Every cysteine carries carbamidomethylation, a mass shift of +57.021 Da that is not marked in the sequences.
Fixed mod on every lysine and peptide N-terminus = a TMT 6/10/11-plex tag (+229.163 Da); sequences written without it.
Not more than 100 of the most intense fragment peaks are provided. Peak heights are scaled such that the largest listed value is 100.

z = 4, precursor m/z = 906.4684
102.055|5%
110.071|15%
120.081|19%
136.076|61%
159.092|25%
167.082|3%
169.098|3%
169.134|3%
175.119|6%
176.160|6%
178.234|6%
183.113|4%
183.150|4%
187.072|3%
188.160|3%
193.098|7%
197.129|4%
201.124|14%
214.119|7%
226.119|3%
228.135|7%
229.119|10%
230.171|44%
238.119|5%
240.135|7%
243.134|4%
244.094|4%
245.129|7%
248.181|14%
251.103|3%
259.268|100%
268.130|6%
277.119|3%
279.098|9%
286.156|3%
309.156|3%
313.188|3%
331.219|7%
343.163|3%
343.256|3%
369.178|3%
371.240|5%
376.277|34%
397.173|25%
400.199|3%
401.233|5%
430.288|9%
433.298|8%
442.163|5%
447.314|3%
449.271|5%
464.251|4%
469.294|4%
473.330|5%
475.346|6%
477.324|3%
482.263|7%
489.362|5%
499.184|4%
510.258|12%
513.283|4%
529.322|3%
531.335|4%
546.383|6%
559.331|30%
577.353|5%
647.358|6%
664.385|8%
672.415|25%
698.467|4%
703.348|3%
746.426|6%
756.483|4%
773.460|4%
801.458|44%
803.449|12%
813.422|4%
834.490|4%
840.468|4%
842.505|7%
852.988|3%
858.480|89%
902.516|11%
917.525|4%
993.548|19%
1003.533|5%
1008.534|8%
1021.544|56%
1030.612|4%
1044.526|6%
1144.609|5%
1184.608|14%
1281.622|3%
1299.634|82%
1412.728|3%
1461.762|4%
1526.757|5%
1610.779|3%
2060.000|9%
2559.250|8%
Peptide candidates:
* ATGSTVGVNQADFEVYDGEIFVIM(+15.99)GLSGSGK, 90%
Formula: C154[13C]8H254N36[15N]2O53S; Calculated monoisotopic mass: 3621.8278 Da; Error: +4.6 ppm; Backbone bonds with an ion: 10 of 30; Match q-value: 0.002; Protein match: Glycine betaine transport ATP-binding protein OpuAA (opuAA, P46920); Protein positions: 42-72; Species: Bacillus subtilis; Precursor neutral mass: 3621.844 Da; Order not shown by the fragments: A1-T5, N9-Q10, A11-M24, G25-L26, G28-S29
Fragment ions:
* 102.055 = Imm-E
* 120.081 = Imm-F
* 136.076 = Imm-Y
* 230.171 = intact tag
* 376.277 = y1
* 433.298 = y2
* 482.263 = y8-H2O^2+
* 577.353 = y4
* 647.358 = b5
* 664.385 = y5
* 746.426 = b6
* 803.449 = b7
* 834.490 = y7
* 902.516 = b8
* 917.525 = y8-CH4SO
* 1030.612 = y9-CH4SO
* 1144.609 = b10

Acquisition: Sample species: Bacillus subtilis PY79. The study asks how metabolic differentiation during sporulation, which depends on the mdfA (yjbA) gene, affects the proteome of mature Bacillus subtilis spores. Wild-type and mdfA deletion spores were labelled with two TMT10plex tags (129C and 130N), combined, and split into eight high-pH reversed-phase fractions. Experimental condition: strain: PY79; material: mature spores; extract: high pH reversed-phase peptide fraction; fraction: 4. The peptides result from digestion with trypsin. The peptides were measured on Orbitrap Fusion.